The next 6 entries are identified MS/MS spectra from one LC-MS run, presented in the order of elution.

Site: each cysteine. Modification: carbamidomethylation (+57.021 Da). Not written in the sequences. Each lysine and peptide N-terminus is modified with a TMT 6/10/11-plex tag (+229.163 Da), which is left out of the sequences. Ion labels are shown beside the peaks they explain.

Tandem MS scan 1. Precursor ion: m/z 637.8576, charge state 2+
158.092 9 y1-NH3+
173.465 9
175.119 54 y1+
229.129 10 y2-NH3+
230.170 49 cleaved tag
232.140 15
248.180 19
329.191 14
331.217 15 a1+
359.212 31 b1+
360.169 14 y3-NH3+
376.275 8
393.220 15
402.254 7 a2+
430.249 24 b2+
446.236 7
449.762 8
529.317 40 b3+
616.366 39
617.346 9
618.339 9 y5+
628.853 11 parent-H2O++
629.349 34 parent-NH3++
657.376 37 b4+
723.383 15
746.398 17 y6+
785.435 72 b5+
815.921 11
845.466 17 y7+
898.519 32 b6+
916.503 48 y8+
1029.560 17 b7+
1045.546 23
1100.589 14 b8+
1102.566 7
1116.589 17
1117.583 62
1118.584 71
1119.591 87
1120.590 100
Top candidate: EAVQQIMAR, confident

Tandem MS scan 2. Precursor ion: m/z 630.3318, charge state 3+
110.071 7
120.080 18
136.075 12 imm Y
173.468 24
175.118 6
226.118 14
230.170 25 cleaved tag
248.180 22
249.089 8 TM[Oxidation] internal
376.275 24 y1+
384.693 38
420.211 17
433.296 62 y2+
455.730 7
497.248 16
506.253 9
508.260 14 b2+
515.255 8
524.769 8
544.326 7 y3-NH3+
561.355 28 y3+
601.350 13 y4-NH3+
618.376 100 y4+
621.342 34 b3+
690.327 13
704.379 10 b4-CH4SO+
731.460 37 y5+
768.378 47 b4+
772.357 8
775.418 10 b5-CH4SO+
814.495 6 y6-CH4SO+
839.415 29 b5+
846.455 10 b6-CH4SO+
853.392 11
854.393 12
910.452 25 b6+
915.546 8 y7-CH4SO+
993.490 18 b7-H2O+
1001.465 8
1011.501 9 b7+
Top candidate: YDLM[Oxidation]AATM[Oxidation]LGQGK, confident

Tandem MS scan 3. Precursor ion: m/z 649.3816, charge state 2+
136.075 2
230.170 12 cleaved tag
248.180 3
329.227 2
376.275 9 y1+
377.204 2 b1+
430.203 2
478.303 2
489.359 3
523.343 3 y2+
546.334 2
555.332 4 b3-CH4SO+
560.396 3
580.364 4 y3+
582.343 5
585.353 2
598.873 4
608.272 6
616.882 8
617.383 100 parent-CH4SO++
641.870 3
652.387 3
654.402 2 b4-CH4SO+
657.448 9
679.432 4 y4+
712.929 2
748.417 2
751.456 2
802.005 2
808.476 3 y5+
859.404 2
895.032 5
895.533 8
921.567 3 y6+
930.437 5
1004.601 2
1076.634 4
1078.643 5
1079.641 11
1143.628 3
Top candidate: M[Oxidation]LEVGFK, fairly confident

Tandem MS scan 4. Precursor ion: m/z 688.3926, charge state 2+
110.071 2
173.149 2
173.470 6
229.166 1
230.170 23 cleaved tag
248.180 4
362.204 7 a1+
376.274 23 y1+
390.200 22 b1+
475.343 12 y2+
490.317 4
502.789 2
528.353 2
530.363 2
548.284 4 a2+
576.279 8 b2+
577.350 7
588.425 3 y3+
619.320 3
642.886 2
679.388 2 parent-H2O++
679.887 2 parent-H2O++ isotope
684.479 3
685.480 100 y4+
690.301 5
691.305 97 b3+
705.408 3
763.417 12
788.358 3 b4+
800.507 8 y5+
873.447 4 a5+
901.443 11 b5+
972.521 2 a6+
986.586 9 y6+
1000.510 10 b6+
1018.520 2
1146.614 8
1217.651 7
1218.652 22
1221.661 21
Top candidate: CWDPIVK, confident

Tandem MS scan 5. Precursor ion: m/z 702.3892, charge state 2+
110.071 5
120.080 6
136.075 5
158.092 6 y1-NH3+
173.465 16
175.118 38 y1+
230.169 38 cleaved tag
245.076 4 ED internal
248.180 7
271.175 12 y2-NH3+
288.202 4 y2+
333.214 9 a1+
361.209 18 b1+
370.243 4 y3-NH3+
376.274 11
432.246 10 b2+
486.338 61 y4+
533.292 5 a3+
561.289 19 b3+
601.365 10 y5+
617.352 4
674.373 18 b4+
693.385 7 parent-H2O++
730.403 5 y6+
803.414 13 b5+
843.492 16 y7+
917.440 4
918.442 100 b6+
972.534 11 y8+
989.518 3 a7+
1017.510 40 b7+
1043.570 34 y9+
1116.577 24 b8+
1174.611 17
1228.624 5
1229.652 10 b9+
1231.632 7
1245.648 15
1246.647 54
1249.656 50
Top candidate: MAEIEDVVLR, confident

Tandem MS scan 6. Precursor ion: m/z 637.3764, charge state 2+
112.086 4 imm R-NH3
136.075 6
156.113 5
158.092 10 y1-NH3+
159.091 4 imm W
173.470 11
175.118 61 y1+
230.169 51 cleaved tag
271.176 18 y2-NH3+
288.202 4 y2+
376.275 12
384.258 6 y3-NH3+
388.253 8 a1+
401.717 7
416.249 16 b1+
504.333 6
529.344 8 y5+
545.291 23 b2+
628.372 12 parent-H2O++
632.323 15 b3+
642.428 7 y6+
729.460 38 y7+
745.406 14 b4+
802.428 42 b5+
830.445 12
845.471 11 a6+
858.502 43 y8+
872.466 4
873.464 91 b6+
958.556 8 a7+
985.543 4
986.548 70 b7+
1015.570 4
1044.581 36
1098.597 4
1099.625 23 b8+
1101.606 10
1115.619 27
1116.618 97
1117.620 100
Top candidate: WESLGALLR, confident

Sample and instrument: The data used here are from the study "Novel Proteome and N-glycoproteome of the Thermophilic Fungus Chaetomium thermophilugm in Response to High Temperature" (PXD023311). The sample was sourced from Thermochaetoides thermophila. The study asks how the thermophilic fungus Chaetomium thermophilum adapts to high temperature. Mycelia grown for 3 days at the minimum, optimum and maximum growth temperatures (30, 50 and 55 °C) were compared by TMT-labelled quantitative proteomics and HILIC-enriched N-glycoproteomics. Recorded for this sample: strain: CGMCC 3.17990; material: mycelium; medium: CCM medium; time: 3 days growth; temperature: 30, 50 and 55 °C mixed in one TMT set; fraction: 10. The protease here was trypsin. MS2 spectra: HCD, acquired on Q Exactive Plus.